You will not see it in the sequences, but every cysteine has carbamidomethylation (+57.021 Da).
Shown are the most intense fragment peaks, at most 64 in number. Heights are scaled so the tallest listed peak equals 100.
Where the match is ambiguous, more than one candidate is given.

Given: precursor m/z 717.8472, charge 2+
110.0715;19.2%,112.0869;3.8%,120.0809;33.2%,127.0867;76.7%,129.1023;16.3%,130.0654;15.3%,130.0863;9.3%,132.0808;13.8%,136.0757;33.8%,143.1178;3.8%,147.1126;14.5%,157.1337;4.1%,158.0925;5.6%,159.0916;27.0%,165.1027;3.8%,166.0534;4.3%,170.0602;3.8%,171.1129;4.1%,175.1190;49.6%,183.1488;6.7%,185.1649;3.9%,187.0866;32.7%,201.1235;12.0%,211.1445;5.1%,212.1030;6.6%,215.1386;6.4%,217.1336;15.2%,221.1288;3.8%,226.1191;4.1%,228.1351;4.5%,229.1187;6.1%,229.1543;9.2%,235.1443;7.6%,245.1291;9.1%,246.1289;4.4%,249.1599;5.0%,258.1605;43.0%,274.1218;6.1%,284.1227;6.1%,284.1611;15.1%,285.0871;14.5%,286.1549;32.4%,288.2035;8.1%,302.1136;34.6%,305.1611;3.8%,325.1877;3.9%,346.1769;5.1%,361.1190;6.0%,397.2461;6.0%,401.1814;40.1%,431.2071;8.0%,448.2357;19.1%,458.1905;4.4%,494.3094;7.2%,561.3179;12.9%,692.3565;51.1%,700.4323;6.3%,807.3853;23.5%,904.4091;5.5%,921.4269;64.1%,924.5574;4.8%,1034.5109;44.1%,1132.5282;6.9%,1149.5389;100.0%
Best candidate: VWDINDMICIR
Probability correct: 99%
Modified residues: only the fixed ones
Chemical formula: C62H99N17O18S2
Monoisotopic mass: 1433.6795 Da
Error: +0.2 ppm
Cleavages seen: 9 of 10
Neutral mass: 1433.680 Da
Order taken from the database: V1-W2
Fragment matches: 1149.5389 [y9] | 921.4269 [y7] | 692.3565 [y5] | 175.1190 [y1] | 1034.5109 [y8] | 258.1605 [a2] | 401.1814 [b3] | 302.1136 [internal WD] | 286.1549 [b2] | 159.0916 [immonium W] | 807.3853 [y6] | 448.2357 [y3] | 561.3179 [y4] | 201.1235 [internal DI-CO] | 288.2035 [y2] | 431.2071 [y3-NH3] | 229.1187 [internal DI] | 274.1218 [internal IC] | 361.1190 [internal NDM] | 158.0925 [y1-NH3] | 904.4091 [y7-NH3] | 228.1351 [internal IN] | 458.1905 [internal DIND] | 246.1289 [internal IC-CO] | 112.0869 [immonium R-NH3]

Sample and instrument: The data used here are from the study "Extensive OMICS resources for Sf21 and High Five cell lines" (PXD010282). Organisms in this study: Spodoptera frugiperda and Trichoplusia ni. Proteins were digested with trypsin. Fragment m/z values are singly charged equivalents where a charge could be assigned, and as recorded otherwise.